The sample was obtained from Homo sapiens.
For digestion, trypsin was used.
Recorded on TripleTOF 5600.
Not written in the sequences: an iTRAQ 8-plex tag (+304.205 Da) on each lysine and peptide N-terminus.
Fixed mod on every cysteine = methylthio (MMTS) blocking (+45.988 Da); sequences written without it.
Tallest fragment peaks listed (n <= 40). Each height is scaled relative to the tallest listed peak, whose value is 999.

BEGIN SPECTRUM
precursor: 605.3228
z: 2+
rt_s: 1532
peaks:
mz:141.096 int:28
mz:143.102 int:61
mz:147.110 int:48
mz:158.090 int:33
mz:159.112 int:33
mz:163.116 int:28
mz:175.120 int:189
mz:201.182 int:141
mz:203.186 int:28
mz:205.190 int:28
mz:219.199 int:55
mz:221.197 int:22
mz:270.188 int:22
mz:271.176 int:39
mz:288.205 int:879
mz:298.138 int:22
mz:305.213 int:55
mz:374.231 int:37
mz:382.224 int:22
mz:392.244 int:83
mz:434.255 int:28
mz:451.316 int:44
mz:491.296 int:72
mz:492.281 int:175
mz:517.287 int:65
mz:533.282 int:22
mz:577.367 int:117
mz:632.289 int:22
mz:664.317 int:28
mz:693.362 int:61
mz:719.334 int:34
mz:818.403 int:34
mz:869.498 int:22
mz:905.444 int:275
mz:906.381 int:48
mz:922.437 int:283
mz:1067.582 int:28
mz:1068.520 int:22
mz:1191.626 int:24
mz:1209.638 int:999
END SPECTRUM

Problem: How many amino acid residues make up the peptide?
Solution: The peptide is 8 residues long.

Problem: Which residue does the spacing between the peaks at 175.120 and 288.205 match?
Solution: A difference of 113.085 is observed; it matches leucine or isoleucine (L/I), residue mass 113.084.

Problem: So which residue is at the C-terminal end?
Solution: R, that is, arginine.

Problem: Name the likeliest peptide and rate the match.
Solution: SVSDNDIR (99%)

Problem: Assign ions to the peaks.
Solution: 158.090 (y(1)-NH3); 175.120 (y(1)); 271.176 (y(2)-NH3); 288.205 (y(2)); 305.213 (cleaved tag); 392.244 (b(1)); 632.289 (y(5)); 693.362 (b(4)); 719.334 (y(6)); 818.403 (y(7)); 922.437 (b(6)); 1209.638 (p)